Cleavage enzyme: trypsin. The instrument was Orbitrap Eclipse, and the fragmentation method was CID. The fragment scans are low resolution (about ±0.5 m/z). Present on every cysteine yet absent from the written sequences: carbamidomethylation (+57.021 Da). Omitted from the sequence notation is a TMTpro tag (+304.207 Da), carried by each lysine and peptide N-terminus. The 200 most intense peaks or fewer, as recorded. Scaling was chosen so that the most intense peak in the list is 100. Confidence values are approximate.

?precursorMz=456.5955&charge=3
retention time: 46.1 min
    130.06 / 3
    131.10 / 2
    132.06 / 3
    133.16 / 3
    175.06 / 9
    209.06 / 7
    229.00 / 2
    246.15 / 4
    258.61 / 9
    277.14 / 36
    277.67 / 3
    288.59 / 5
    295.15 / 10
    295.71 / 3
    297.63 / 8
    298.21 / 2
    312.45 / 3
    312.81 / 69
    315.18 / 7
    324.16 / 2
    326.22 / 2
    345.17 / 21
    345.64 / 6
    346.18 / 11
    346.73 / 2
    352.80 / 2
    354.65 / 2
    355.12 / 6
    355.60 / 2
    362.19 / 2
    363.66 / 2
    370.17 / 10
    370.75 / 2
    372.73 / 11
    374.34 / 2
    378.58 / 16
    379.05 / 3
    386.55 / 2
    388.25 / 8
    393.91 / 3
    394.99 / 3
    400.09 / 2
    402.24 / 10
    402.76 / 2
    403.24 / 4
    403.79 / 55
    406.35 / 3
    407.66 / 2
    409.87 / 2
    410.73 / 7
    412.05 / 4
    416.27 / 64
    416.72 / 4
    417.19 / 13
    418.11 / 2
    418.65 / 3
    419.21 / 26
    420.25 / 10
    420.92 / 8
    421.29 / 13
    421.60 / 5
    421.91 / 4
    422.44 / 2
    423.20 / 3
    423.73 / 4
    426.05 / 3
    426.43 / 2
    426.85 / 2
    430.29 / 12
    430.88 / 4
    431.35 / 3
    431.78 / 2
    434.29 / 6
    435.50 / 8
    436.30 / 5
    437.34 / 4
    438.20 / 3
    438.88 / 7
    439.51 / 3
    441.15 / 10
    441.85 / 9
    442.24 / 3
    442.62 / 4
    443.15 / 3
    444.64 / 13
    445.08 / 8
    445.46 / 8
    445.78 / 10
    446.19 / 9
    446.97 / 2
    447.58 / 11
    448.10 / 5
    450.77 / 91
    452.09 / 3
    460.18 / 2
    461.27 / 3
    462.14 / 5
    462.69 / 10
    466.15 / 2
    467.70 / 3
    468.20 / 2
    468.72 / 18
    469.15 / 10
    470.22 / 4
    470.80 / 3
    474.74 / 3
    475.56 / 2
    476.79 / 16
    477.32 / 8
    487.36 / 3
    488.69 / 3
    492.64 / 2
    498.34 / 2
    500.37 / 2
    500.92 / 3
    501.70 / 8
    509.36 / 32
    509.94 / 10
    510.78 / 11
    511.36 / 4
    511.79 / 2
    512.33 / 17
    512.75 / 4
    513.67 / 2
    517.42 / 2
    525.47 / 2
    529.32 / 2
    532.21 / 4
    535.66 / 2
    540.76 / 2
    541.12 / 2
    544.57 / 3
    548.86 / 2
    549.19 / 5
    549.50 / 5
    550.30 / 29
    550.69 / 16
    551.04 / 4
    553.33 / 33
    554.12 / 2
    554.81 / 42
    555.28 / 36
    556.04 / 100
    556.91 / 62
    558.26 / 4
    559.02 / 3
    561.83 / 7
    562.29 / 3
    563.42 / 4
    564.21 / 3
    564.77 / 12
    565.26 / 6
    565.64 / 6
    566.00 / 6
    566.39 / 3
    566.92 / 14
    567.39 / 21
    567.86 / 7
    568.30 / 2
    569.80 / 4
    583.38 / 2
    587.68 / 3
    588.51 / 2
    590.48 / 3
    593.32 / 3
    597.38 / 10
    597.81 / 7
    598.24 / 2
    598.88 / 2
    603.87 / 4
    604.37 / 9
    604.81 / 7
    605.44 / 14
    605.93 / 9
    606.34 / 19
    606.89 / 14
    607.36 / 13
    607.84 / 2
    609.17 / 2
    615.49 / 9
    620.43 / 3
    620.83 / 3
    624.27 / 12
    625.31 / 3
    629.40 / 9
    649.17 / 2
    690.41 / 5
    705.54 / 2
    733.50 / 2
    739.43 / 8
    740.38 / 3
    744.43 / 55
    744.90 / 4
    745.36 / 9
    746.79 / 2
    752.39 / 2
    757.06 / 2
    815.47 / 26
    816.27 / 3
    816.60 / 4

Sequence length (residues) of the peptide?
Residue count: 11.

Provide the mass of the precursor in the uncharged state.
Evaluating 3 × (m/z − 1.00728) gives 1366.765 Da.

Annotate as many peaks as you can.
y1+ +R 175.06, y2+ +A 246.15, y3+ +V 345.17, y4+ +A 416.27, y5+ +H 553.33, y5++ 277.14, y6+ +A 624.27, y6++ 312.81, y7+ +D 739.43, y7++ 370.17, b2+ +GG 419.21, b4+ +PL 629.40, b5+ +D 744.43, b5++ 372.73, b6+ +A 815.47, b7++ +H 476.79, b8++ +A 512.33, b10++ +VA 597.38, prec-H2O+++ 450.77, b2+ M+1 420.25, y6+ M+1 625.31, y7+ M+1 740.38, b6+ M+1 816.27

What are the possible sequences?
GGPLDAHAVAR (almost certain, 99%)

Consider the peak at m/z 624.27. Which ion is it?
Assignment for m/z 624.27: y6+, i.e. the last 6 residues (AHAVAR), charge 1+.

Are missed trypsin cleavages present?
The peptide contains none.

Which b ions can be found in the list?
b2, b4, b5, b6, b7, b8 and b10.